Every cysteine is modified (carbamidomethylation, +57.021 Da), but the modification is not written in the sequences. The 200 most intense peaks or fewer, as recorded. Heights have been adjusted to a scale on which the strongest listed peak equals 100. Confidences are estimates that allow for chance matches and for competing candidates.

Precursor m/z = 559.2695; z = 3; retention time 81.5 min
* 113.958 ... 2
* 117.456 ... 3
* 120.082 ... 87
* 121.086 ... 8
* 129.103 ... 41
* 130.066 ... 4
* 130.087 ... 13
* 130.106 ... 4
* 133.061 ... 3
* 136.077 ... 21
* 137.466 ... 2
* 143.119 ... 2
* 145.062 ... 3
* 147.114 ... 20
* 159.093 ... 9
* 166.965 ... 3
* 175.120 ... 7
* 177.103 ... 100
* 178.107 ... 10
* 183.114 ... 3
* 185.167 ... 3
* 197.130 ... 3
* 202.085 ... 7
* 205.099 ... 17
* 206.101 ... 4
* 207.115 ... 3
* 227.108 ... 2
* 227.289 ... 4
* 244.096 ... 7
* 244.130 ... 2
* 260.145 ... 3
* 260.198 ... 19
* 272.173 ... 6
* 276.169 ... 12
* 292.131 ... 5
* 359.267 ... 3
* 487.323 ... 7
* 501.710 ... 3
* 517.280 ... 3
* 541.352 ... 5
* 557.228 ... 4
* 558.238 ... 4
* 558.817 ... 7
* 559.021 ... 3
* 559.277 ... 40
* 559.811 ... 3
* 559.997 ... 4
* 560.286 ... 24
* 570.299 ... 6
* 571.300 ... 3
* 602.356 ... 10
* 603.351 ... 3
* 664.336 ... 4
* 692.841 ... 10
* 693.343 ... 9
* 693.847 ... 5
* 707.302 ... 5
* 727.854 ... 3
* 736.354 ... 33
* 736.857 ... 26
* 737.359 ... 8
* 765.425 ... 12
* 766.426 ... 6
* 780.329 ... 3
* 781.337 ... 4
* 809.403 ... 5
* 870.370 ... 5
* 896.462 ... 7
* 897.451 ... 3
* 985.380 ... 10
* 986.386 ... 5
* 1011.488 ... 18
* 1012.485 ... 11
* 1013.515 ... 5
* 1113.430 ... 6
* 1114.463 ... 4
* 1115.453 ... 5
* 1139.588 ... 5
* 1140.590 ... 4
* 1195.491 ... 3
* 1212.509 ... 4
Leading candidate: GFSGGMKDMYDQVLK
Assignment confidence: very strong
Monoisotopic mass: 1674.7746 Da
Precursor mass error: +7.2 ppm
Share of listed intensity explained: 70%
Bond coverage: 12 of 14
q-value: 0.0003
Order not shown by the fragments: G1-F2, G5-M6
Peak assignments:
F immonium: 120.08
F immonium M+1: 121.09
y1-H2O+: 129.10
y1-NH3+: 130.09
y1-H2O+ M+1: 130.11
Y immonium: 136.08
int(SG): 145.06
y1+: 147.11
a2+: 177.10
a2+ M+1: 178.11
int(SGG): 202.09
b2+: 205.10
b2+ M+1: 206.10
int(DQ): 244.10
int(KD): 244.13
int(MK): 260.15
y2+: 260.20
b3+: 292.13
y3+: 359.27
y4+: 487.32
y9++: 570.30
y5+: 602.36
y11++: 664.34
y12++: 692.84
y12++ M+1: 693.34
y12++ M+2: 693.85
y13-NH3++: 727.85
y13++: 736.35
y13++ M+1: 736.86
y13++ M+2: 737.36
y6+: 765.43
y6+ M+1: 766.43
b8+: 780.33
y7+: 896.46
y8+: 1011.49
y8+ M+1: 1012.49
y9+: 1139.59
y9+ M+1: 1140.59

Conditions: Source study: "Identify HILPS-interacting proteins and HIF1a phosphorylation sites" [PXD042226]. The biological material was derived from Homo sapiens. Experimental condition: material: RNA pull-down eluate; treatment: bait: biotinylated antisense HILPS RNA (control). For digestion, trypsin was used. Spectra were recorded on Q Exactive using HCD fragmentation.